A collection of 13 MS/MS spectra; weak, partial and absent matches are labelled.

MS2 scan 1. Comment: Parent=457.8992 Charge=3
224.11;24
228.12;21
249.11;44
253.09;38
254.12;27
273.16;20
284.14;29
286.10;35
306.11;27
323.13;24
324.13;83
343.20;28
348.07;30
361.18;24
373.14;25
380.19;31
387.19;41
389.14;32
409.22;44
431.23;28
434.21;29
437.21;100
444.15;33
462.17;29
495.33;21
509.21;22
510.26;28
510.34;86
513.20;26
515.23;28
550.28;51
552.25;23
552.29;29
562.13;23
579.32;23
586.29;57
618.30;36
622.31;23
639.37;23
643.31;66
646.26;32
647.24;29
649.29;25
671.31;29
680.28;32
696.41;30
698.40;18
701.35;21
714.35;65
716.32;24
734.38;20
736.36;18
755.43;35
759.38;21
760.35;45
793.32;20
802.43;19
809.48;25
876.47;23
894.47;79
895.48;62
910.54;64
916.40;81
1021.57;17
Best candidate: TC[Carbamidomethyl]AETLGEHIIK (prob. 0.90)
Theoretical neutral mass: 1370.6864 Da | Precursor error: -7.7 ppm | Intensity explained: 14% | Cleavages seen: 5 of 11 | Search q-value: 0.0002 | Species: Mus musculus | Precursor neutral mass: 1370.676 Da | Residues whose order the peaks leave open: T1-E4, H9-K12
Fragment ions: 444.15 b4-H2O, 462.17 b4, 510.34 y4, 639.37 y5, 696.41 y6, 809.48 y7, 910.54 y8, 1021.57 y9-H2O

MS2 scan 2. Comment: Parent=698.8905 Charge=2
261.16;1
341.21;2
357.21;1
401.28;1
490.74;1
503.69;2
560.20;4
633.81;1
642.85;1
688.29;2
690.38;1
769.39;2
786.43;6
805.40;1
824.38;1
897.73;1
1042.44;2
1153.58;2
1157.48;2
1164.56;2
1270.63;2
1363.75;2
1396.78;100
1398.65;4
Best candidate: IINNRPC[Carbamidomethyl]QILR (prob. 0.60)
Precursor neutral mass: 1395.766 Da
Fragment ions: 341.21 b3, 690.38 precursor-NH3 2+, 769.39 y6-NH3, 786.43 y6, 1153.58 y9-NH3, 1396.78 precursor

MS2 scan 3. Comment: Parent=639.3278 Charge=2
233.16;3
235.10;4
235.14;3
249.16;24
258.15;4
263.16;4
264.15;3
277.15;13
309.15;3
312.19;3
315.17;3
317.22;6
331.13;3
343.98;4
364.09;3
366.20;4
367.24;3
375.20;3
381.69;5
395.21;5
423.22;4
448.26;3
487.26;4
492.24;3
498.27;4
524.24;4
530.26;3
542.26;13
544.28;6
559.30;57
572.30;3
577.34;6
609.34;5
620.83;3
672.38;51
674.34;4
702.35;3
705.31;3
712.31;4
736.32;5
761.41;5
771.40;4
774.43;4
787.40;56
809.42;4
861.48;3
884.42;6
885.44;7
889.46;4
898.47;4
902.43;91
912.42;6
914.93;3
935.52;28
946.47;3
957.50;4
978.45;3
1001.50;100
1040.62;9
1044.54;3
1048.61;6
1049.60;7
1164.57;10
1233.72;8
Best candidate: LYVDDLPTWR (prob. 0.99)
Theoretical neutral mass: 1276.6452 Da | Precursor error: -3.2 ppm | Intensity explained: 62% | Cleavages seen: 6 of 9 | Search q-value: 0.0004 | Species: Mus musculus | Precursor neutral mass: 1276.641 Da | Residues whose order the peaks leave open: P7-R10
Fragment ions: 249.16 a2, 277.15 b2, 312.19 LPT internal, 492.24 y8-H2O 2+, 498.27 LPTW internal, 559.30 y4, 672.38 y5, 787.40 y6, 884.42 y7-H2O, 902.43 y7, 1001.50 y8, 1164.57 y9

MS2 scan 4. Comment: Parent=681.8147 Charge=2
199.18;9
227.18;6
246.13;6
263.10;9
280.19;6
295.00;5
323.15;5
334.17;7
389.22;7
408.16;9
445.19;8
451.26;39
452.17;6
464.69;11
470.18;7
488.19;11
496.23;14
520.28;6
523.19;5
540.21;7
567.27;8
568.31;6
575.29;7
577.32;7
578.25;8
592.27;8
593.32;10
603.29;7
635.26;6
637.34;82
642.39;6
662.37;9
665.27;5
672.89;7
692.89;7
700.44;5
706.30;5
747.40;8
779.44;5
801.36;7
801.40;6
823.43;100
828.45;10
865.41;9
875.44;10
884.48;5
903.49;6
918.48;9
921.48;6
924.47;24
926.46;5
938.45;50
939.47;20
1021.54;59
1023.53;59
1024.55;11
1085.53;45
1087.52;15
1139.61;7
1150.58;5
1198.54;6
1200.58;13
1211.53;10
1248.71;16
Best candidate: YNFDWWYLR (prob. 0.99)
Theoretical neutral mass: 1361.6193 Da | Precursor error: -3.3 ppm | Intensity explained: 39% | Cleavages seen: 5 of 8 | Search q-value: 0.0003 | Species: Mus musculus | Precursor neutral mass: 1361.615 Da | Residues whose order the peaks leave open: Y1-N2, Y7-R9
Fragment ions: 408.16 b3-NH3, 451.26 y3, 488.19 DWW internal, 523.19 b4-NH3, 540.21 b4, 635.26 FDWW internal, 637.34 y4, 823.43 y5, 938.45 y6, 1085.53 y7

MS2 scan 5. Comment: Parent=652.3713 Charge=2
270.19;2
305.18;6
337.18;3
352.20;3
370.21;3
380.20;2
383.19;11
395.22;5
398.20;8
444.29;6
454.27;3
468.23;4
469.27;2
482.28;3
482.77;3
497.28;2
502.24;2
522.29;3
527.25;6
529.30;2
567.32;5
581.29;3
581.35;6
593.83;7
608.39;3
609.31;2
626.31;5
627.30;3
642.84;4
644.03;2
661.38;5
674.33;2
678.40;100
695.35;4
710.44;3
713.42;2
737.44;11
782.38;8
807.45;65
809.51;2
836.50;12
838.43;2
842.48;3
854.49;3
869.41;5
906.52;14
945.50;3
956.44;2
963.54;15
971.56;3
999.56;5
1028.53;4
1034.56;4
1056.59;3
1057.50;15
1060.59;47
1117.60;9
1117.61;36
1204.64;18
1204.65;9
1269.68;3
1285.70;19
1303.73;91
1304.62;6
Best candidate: LRPVAAEVYGTK (prob. 0.90)
Theoretical neutral mass: 1302.7296 Da | Precursor error: -1.2 ppm | Intensity explained: 8% | Cleavages seen: 7 of 11 | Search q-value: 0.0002 | Species: Mus musculus | Precursor neutral mass: 1302.728 Da | Residues whose order the peaks leave open: L1-R2, P3-V4, T11-K12
Fragment ions: 305.18 y3, 567.32 y5, 608.39 b6, 737.44 b7, 836.50 b8, 838.43 y8, 999.56 b9, 1034.56 y10, 1056.59 b10

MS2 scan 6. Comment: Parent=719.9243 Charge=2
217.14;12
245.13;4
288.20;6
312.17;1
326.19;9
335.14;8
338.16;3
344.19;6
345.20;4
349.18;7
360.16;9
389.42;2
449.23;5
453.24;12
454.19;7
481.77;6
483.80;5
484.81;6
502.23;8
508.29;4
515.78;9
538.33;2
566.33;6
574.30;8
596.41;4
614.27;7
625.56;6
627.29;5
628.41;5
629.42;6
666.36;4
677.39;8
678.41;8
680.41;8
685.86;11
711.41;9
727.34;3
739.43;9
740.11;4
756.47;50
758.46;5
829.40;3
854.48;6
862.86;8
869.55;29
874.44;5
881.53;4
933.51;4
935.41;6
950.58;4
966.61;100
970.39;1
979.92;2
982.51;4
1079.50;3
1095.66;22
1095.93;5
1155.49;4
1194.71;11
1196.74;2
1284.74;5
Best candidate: LMVEPLQNILIR (prob. 0.99)
Theoretical neutral mass: 1437.8378 Da | Precursor error: -2.6 ppm | Intensity explained: 52% | Cleavages seen: 7 of 11 | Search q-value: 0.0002 | Species: Mus musculus | Precursor neutral mass: 1437.834 Da | Residues whose order the peaks leave open: L1-M2, N8-L10, I11-R12
Fragment ions: 217.14 a2, 245.13 b2, 288.20 y2, 360.16 MVE internal, 483.80 y8 2+, 566.33 PLQNI internal, 628.41 y5, 711.41 precursor-NH3 2+, 739.43 y6-NH3, 756.47 y6, 869.55 y7, 966.61 y8, 1095.66 y9, 1194.71 y10

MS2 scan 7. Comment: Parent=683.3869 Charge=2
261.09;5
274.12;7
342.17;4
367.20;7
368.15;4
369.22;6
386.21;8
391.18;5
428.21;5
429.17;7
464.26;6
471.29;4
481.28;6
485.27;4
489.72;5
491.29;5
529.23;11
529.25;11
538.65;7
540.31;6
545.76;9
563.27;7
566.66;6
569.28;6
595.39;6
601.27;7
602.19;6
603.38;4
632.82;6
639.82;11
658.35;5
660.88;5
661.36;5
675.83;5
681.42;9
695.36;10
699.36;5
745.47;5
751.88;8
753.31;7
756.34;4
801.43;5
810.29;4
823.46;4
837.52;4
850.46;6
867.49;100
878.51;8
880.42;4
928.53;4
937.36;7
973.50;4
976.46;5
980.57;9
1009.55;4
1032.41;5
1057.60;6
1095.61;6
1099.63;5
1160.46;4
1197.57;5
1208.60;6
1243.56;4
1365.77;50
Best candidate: IGTNLPLKPC[Carbamidomethyl]PR (prob. 0.90)
Theoretical neutral mass: 1364.7598 Da | Precursor error: -0.4 ppm | Intensity explained: 36% | Cleavages seen: 3 of 11 | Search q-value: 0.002 | Species: Mus musculus | Precursor neutral mass: 1364.759 Da | Residues whose order the peaks leave open: I1-N4, P6-K8, P9-R12
Fragment ions: 481.28 b5-H2O, 529.25 y4, 837.52 b8, 850.46 y7-NH3, 867.49 y7, 980.57 y8, 1365.77 precursor

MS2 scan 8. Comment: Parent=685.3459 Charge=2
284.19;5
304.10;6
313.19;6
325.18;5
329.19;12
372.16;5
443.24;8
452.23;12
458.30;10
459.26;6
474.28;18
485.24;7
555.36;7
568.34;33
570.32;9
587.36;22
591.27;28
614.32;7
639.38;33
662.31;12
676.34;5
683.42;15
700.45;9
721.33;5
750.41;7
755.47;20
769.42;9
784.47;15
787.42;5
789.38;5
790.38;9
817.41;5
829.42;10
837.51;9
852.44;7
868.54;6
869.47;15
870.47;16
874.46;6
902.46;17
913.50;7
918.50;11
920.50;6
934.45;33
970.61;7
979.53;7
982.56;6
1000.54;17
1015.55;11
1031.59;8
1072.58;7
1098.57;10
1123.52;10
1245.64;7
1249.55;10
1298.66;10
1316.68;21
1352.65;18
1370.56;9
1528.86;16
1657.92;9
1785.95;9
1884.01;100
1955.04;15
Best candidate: DDSTNHLLLWR (prob. 0.90)
Theoretical neutral mass: 1368.6786 Da | Precursor error: -1.0 ppm | Intensity explained: 11% | Cleavages seen: 5 of 10 | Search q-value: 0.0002 | Species: Mus musculus | Precursor neutral mass: 1368.677 Da | Residues whose order the peaks leave open: S3-N5, L9-R11
Fragment ions: 474.28 y3, 570.32 y9 2+, 587.36 y4, 676.34 precursor-H2O 2+, 683.42 y5-NH3, 700.45 y5, 837.51 y6

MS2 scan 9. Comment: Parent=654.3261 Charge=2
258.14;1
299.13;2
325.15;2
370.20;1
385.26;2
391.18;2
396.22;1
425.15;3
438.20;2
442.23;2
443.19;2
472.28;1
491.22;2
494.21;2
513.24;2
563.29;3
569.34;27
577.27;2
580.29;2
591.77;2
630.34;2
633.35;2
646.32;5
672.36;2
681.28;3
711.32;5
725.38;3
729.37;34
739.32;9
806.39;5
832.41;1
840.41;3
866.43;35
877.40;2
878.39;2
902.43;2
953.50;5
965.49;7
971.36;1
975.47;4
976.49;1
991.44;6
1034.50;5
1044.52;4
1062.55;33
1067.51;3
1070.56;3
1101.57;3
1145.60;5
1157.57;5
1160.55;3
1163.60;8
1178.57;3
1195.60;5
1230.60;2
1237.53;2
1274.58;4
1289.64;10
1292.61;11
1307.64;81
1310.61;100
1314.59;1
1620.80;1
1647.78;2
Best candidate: SGTPVHC[Carbamidomethyl]PSPIR (prob. 0.99)
Theoretical neutral mass: 1306.6452 Da | Precursor error: -5.8 ppm | Intensity explained: 51% | Cleavages seen: 8 of 11 | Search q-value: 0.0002 | Species: Mus musculus | Precursor neutral mass: 1306.638 Da | Residues whose order the peaks leave open: S1-G2, P10-R12
Fragment ions: 325.15 b4-H2O, 385.26 y3, 442.23 b5, 472.28 y4, 569.34 y5, 711.32 a7, 729.37 y6, 739.32 b7, 866.43 y7, 965.49 y8, 1044.52 y9-H2O, 1062.55 y9, 1145.60 y10-H2O, 1163.60 y10, 1307.64 precursor

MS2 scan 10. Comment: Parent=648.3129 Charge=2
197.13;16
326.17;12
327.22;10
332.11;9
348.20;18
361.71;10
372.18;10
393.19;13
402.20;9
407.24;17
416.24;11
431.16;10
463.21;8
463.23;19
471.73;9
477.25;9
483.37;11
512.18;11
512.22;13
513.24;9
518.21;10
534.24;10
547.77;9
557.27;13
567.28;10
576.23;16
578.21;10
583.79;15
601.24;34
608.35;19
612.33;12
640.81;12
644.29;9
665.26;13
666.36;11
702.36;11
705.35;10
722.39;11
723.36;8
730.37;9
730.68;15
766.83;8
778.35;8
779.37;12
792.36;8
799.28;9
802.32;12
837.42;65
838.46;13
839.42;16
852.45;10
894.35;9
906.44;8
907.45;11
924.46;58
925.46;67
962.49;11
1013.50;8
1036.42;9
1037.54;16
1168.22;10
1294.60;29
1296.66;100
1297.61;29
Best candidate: EEISDNNPHLK (prob. 0.99)
Theoretical neutral mass: 1294.6153 Da | Precursor error: -3.2 ppm | Intensity explained: 30% | Cleavages seen: 8 of 10 | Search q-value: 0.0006 | Species: Mus musculus | Precursor neutral mass: 1294.611 Da | Residues whose order the peaks leave open: P8-H9, L10-K11
Fragment ions: 372.18 b3, 431.16 SDNN internal, 463.21 NNPH internal, 583.79 y10 2+, 608.35 y5, 722.39 y6, 802.32 b7, 837.42 y7, 906.44 y8-H2O, 924.46 y8, 925.46 y8 iso1, 1036.42 b9, 1037.54 y9

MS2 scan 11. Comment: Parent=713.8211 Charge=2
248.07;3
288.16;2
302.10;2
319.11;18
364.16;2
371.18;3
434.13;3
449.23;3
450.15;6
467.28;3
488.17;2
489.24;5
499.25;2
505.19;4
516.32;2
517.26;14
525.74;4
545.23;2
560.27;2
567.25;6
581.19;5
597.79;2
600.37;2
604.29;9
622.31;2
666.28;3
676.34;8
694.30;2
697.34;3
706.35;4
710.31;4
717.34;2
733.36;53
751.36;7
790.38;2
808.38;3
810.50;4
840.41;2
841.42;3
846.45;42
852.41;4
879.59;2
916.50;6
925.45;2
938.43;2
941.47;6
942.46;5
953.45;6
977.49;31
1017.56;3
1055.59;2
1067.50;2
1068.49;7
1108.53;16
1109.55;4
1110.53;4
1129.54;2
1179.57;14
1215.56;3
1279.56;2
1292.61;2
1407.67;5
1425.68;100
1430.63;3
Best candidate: SC[Carbamidomethyl]AMMLGC[Carbamidomethyl]VIER (prob. 0.99)
Theoretical neutral mass: 1425.6237 Da | Precursor error: +2.8 ppm | Intensity explained: 41% | Cleavages seen: 7 of 11 | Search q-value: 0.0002 | Species: Mus musculus | Precursor neutral mass: 1425.628 Da | Residues whose order the peaks leave open: S1-C2, V9-R12
Fragment ions: 248.07 b2, 319.11 b3, 450.15 b4, 516.32 y4, 581.19 b5, 676.34 y5, 733.36 y6, 846.45 y7, 977.49 y8, 1108.53 y9, 1179.57 y10

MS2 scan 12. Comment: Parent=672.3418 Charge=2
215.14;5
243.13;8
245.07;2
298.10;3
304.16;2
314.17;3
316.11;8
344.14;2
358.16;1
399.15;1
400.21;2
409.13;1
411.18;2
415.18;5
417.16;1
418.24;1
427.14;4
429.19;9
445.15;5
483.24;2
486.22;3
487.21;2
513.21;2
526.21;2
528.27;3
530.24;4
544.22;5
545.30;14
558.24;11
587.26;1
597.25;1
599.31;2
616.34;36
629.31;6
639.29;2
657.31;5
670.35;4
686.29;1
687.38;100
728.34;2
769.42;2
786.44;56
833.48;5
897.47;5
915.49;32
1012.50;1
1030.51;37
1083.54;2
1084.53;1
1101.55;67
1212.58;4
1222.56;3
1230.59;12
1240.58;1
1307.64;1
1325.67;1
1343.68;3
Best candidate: LEADEVAAQLER (prob. 0.99)
Theoretical neutral mass: 1342.6729 Da | Precursor error: -2.8 ppm | Intensity explained: 92% | Cleavages seen: 9 of 11 | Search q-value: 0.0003 | Species: Mus musculus | Precursor neutral mass: 1342.669 Da | Residues whose order the peaks leave open: Q9-L10, E11-R12
Fragment ions: 215.14 a2, 243.13 b2, 245.07 DE internal, 298.10 EAD-H2O internal, 304.16 y2, 314.17 b3, 316.11 EAD internal, 344.14 DEV internal, 400.21 y3-NH3, 411.18 b4-H2O, 415.18 ADEV internal, 429.19 b4, 445.15 EADE internal, 528.27 y4-NH3, 530.24 a5, 545.30 y4, 558.24 b5, 599.31 y5-NH3, 616.34 y5, 629.31 a6, 639.29 b6-H2O, 657.31 b6, 670.35 y6-NH3, 687.38 y6, 728.34 b7, 769.42 y7-NH3, 786.44 y7, 897.47 y8-H2O, 915.49 y8, 1012.50 y9-H2O, 1030.51 y9, 1083.54 y10-H2O, 1084.53 y10-NH3, 1101.55 y10, 1212.58 y11-H2O, 1230.59 y11, 1343.68 precursor

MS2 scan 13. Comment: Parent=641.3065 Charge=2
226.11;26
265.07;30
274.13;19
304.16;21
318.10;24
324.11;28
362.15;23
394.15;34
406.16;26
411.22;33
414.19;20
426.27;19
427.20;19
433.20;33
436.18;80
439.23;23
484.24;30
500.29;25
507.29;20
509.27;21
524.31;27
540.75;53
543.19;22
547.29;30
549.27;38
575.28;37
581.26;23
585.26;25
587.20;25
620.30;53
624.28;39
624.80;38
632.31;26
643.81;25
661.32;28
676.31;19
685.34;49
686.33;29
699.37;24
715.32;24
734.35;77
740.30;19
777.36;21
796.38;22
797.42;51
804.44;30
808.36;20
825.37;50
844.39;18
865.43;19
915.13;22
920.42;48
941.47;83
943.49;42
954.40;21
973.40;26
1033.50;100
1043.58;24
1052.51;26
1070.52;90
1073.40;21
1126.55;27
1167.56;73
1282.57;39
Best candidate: NPEGSIC[Carbamidomethyl]LYTK (prob. 0.99)
Theoretical neutral mass: 1280.6071 Da | Precursor error: -6.7 ppm | Intensity explained: 24% | Cleavages seen: 6 of 10 | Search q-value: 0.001 | Species: Mus musculus | Precursor neutral mass: 1280.598 Da | Residues whose order the peaks leave open: G4-S5, I6-C7, Y9-K11
Fragment ions: 411.22 y3, 484.24 PEGSI internal, 524.31 y4, 575.28 y10-H2O 2+, 581.26 b6-NH3, 632.31 precursor-H2O 2+, 740.30 b7-H2O, 797.42 y6, 941.47 y8, 1052.51 y9-H2O, 1070.52 y9, 1167.56 y10

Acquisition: organism=Mus musculus. Enzyme used for proteolysis: trypsin. Acquired on timsTOF Pro. These are deconvoluted peaks, so an ion of higher charge, the precursor included, can appear at its 1+ m/z.